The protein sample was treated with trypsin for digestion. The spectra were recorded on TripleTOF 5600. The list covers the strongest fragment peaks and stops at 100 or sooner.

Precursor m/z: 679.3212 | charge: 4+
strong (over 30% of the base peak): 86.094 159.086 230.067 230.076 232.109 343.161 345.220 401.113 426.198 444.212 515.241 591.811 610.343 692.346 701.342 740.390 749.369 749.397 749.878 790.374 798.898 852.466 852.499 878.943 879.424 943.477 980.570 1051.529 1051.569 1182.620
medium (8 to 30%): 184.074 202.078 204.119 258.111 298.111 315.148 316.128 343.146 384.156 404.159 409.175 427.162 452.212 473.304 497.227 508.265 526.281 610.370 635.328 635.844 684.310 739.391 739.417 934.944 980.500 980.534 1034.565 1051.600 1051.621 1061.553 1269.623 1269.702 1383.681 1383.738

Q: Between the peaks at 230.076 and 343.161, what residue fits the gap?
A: Measured gap 113.085 versus residue mass 113.084: a match to leucine or isoleucine (L/I).

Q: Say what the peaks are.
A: {"345.220": "y3", "610.343": "y5", "204.119": "y5^3", "739.391": "y6", "852.466": "y7", "980.534": "y8", "1051.569": "y9", "526.281": "y9^2", "1182.620": "y10", "591.811": "y10^2", "1269.623": "y11", "635.328": "y11^2", "1383.681": "y12", "692.346": "y12^2", "749.369": "y13^2", "798.898": "y14^2", "230.076": "b2", "343.161": "b3", "444.212": "b4", "515.241": "b5", "790.374": "y14-17^2", "426.198": "b4-18", "497.227": "b5-18", "684.310": "b6-17", "258.111": "internal-QE", "315.148": "internal-WQ", "316.128": "internal-NNS", "404.159": "internal-NSMA", "86.094": "immonium L/I"}

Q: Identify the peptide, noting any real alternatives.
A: NDITAWQEC(cam)VNNSMAQLEHQAVR
Probability correct: 99%

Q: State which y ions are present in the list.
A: y3, y5, y6, y7, y8, y9, y10, y11, y12, y13 and y14.

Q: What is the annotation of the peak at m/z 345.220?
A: The ion y3 gives the peak at m/z 345.220; it corresponds to the last 3 residues (AVR), charge 1+.

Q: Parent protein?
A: Pre-mRNA-splicing factor SPF27 (BCAS2, O75934), residues 98 to 120.

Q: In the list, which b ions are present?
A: b2, b3, b4 and b5.